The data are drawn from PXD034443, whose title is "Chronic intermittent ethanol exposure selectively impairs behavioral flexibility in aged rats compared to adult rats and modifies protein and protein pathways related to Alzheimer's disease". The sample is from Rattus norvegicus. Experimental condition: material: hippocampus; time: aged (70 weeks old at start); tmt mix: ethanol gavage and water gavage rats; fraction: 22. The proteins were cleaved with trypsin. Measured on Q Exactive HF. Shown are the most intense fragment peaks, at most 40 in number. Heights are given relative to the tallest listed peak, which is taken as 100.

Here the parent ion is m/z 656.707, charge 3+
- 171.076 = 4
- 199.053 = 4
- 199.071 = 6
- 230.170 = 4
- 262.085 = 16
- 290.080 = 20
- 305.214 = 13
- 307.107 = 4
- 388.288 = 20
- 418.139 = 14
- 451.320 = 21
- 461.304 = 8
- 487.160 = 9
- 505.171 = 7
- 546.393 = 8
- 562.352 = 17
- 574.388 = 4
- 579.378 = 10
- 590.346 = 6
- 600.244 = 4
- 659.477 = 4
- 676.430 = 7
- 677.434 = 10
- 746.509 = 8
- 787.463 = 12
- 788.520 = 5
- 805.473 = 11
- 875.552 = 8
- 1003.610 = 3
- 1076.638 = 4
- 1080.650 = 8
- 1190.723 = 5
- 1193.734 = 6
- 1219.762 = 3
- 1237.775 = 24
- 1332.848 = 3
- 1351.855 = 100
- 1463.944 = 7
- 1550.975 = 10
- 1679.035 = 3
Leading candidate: C[Carbamidomethyl]EQSLLK[TMTpro]EPQK[TMTpro]
Estimated confidence: 0.99
Modifications: carbamidomethylation on C1, a TMTpro tag on K7 and a TMTpro tag on K11
Formula: C73[13C]14H148N18[15N]4O26S
Intensity explained: 54%
Cleavages seen: 8 of 10
Order taken from the database: C1-E2
Explained peaks:
- 171.076 = 4 unknown
- 199.053 = 4 unknown
- 199.071 = 6 unknown
- 230.170 = 4 unknown
- 262.085 = 16 a2
- 290.080 = 20 b2
- 305.214 = 13 intact tag
- 307.107 = 4 unknown
- 388.288 = 20 unknown
- 418.139 = 14 b3
- 451.320 = 21 y1
- 461.304 = 8 unknown
- 487.160 = 9 b4-H2O
- 505.171 = 7 b4
- 546.393 = 8 internal LK[TMTpro]
- 562.352 = 17 y2-NH3
- 574.388 = 4 unknown
- 579.378 = 10 y2
- 590.346 = 6 unknown
- 600.244 = 4 b5-H2O
- 659.477 = 4 internal LLK[TMTpro]
- 676.430 = 7 y3
- 677.434 = 10 unknown
- 746.509 = 8 internal SLLK[TMTpro]
- 787.463 = 12 y4-H2O
- 788.520 = 5 internal LLK[TMTpro]E
- 805.473 = 11 y4
- 875.552 = 8 unknown
- 1003.610 = 3 unknown
- 1076.638 = 4 unknown
- 1080.650 = 8 unknown
- 1190.723 = 5 unknown
- 1193.734 = 6 unknown
- 1219.762 = 3 y5-H2O
- 1237.775 = 24 y5
- 1332.848 = 3 y6-H2O
- 1351.855 = 100 unknown
- 1463.944 = 7 y7
- 1550.975 = 10 y8
- 1679.035 = 3 y9